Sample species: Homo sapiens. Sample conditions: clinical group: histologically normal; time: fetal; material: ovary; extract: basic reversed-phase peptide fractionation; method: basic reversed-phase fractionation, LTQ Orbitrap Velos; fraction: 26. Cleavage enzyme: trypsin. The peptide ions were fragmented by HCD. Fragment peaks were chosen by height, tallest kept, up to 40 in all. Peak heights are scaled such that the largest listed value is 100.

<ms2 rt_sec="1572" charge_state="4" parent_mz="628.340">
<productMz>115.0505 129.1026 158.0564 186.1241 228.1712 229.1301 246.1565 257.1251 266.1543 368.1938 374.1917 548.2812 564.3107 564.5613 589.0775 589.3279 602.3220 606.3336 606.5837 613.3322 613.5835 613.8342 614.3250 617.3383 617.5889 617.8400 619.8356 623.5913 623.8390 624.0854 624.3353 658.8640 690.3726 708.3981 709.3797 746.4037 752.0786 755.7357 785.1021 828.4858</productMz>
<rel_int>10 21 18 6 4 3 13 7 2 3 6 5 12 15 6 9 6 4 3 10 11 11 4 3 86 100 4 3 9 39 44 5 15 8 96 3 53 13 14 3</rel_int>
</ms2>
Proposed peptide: [+43.0058]-NVKGPVREGDVLTLLESEREAR (99%)
Modifications: carbamylation on the N-terminus
Monoisotopic mass: 2509.3249 Da
Share of listed intensity explained: 59%
Protein: Small ribosomal subunit protein eS28 (RPS28, P62857)
Protein's organism: Homo sapiens
Order not shown by the fragments: P5-D10, T13-E16, S17-E18, R19-E20, A21-R22
Peak annotations:
246.16 → y2
266.15 → y4^2+
374.19 → y6^2+
602.32 → y10^2+
658.86 → y11^2+
708.40 → y12^2+
690.37 → y18^3+
709.38 → y19^3+
752.08 → y20^3+
564.31 → y20^4+
785.10 → y21^3+
589.08 → y21^4+
158.06 → b1
257.13 → b2
548.28 → b10^2+
755.74 → b20^3+
229.13 → a2
623.84 → parent-18^4+
624.09 → parent-17^4+
186.12 → internal-KG
228.17 → internal-VK
564.56 → y20^4+ isotope
589.33 → y21^4+ isotope
624.34 → parent-17^4+ isotope